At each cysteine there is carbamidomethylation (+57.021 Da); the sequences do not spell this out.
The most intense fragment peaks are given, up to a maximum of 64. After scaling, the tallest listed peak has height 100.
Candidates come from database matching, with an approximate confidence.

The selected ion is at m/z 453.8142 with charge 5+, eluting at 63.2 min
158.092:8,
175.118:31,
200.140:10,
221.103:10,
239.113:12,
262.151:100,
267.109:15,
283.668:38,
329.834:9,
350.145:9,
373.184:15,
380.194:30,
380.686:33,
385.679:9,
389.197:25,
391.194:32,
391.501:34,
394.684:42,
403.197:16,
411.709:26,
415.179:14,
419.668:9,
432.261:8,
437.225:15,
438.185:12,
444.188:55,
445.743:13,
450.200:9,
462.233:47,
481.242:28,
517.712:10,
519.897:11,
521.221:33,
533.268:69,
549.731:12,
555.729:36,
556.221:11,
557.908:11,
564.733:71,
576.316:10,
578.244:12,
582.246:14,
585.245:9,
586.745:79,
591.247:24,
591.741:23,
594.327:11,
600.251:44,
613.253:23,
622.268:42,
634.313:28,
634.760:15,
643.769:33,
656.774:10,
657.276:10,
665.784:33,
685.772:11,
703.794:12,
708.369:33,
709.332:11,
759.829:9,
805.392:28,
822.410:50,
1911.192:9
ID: LEHTINNLSASGENLTAAESR and a calcium ion in place of two protons (+37.947 Da), position not fixed by the fragments 0.90
Protein: Flagellin (hag, P02968)
Location: 242-262
Organism: Bacillus subtilis
Marked peaks: y1+ 175.118, y2+ 262.151, y3+ 391.194, y4+ 462.233, y5+ 533.268, y6+ 634.313, y11++ 586.745, y12++ 622.268, y13++ 665.784, b3+ 380.194, b4+ 481.242, b5+ 594.327, b6+ 708.369, b7+ 822.410, b7++ 411.709, b14++ 759.829, y1-NH3+ 158.092, y3-H2O+ 373.184, y11-NH3++ 578.244, y12-H2O++ 613.253, y13-H2O++ 656.774, y13-NH3++ 657.276, b5-H2O+ 576.316, b7-NH3+ 805.392, b7-NH3++ 403.197, int HT-H2O 221.103, int HT 239.113, int EH 267.109

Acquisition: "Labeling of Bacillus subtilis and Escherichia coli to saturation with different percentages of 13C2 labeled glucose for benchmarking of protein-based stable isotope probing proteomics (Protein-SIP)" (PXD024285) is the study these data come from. Species listed for the study: Escherichia coli and Bacillus subtilis subsp. subtilis 6051-HGW. Experimental condition: strain: ATCC 6051; material: cells; medium: Bacillus minimal medium with glucose; treatment: glucose-2-13C labeling; dose: 0% 13C2 glucose (natural abundance). Proteolysis was carried out with trypsin. MS2 spectra: HCD, acquired on Q Exactive Plus.